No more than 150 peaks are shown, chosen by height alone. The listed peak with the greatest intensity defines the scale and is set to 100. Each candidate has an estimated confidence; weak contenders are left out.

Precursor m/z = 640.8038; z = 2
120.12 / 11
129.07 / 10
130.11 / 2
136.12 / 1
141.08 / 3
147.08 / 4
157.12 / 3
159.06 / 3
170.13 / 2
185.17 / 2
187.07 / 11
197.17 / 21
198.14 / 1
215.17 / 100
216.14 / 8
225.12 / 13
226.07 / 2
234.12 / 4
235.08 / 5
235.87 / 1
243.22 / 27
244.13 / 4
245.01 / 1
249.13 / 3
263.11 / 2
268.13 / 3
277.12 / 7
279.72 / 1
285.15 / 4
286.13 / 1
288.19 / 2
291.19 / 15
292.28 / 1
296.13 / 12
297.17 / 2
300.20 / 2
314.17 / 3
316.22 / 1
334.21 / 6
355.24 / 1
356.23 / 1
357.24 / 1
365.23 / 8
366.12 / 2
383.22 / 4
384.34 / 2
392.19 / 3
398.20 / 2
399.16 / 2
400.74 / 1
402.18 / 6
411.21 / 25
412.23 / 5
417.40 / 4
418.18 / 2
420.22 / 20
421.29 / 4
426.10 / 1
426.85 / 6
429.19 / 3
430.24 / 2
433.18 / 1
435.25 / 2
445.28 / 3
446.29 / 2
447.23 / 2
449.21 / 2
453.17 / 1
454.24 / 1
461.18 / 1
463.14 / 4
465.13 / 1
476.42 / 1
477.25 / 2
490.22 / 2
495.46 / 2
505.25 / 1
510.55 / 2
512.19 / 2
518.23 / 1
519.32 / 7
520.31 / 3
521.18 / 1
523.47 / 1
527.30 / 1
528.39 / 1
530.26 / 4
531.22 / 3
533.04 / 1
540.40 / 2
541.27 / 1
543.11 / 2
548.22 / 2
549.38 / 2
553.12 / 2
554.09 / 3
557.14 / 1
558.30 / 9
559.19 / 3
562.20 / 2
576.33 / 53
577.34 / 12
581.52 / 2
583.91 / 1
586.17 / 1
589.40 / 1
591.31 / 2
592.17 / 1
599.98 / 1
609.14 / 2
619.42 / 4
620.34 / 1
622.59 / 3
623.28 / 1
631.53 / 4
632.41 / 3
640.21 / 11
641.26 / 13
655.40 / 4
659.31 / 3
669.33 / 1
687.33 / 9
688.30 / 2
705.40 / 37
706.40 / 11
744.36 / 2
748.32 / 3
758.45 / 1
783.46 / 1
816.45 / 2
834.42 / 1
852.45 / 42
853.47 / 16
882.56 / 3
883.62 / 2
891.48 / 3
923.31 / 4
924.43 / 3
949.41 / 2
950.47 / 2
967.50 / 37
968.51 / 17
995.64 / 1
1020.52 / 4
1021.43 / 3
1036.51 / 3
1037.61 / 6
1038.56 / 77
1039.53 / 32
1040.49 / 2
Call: EIADFEGVEGSK
Estimated probability: 99%
Other possibilities: none
Modified residues: none
Theoretical neutral mass: 1279.5932 Da
Precursor error: -0.1 ppm
Share of listed intensity explained: 64%
Backbone bonds with an ion: 9 of 11
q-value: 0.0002
Precursor neutral mass: 1279.593 Da
Ion assignments: 215.17 -> a2 | 1038.56 -> y10 | 576.33 -> y6 or b5 | 852.45 -> y8 | 705.40 -> y7 | 967.50 -> y9 | 1039.53 -> y10 isotope | 243.22 -> b2 | 411.21 -> b4-18 | 420.22 -> y4 | 968.51 -> y9 isotope | 853.47 -> y8 isotope | 291.19 -> y3 | 225.12 -> b2-18 | 296.13 -> b3-18 | 120.12 -> imm F | 706.40 -> y7 isotope | 129.07 -> y1-18 | 558.30 -> b5-18 or y6-18 | 687.33 -> b6-18 | 519.32 -> y5 | 234.12 -> y2 | 147.08 -> y1 | 421.29 -> y4 isotope | 1020.52 -> y10-18 | 314.17 -> b3 | 429.19 -> b4 | 949.41 -> y9-18 | 688.30 -> b6-18 isotope | 744.36 -> b7-18

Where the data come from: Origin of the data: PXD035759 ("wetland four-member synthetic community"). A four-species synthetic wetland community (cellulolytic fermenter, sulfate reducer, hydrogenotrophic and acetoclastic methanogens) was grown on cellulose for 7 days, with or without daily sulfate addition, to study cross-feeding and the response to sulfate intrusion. Protein cleavage by trypsin. Fragmentation was carried out by HCD, with LTQ Orbitrap Elite as the instrument. Fragment m/z values are accurate only to about 0.5.